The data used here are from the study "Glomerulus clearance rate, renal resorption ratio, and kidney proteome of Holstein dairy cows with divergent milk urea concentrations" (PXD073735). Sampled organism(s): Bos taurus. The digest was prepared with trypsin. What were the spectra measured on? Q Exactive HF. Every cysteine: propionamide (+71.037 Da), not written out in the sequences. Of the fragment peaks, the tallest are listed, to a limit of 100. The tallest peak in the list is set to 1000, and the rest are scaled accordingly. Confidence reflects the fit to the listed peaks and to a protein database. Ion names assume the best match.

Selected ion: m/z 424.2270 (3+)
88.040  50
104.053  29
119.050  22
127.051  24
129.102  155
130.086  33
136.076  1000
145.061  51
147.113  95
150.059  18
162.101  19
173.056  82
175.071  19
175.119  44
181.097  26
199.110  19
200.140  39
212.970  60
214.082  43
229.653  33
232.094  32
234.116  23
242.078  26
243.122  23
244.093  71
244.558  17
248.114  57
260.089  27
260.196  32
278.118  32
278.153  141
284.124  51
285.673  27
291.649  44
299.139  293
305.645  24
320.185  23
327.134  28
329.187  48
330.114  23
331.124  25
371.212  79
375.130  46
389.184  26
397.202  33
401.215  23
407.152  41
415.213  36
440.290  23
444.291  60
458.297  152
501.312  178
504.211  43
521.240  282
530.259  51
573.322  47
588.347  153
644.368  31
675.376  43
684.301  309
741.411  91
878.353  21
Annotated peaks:
- 129.102: y1-18
- 458.297: y4
- 147.113: y1
- 741.411: y7
- 371.212: y7^2
- 530.259: b5
- 88.040: imm(D)
- 573.322: y5
- 200.140: b2
- 229.653: y4^2
- 130.086: y1-17
- 260.196: y2
- 644.368: y6
- 305.645: b6-17^2
- 440.290: y4-18
Peptide: AKDSQPADPTLK
Probability correct: 0.99
Modifications: none
Monoisotopic mass: 1269.6565 Da
Mass error: +2.1 ppm
Explained intensity: 20%
From protein: Glutathione S-transferase theta-1 (GSTT1, Q2NL00)
Position in protein: 217-228
Precursor neutral mass: 1269.659 Da
Probable second peptide in the scan: DGSSGGVIR [z=2] - b2 173.056, y1 175.119, b3 260.089, y4 444.291, y5 501.312, y6 588.347, y7 675.376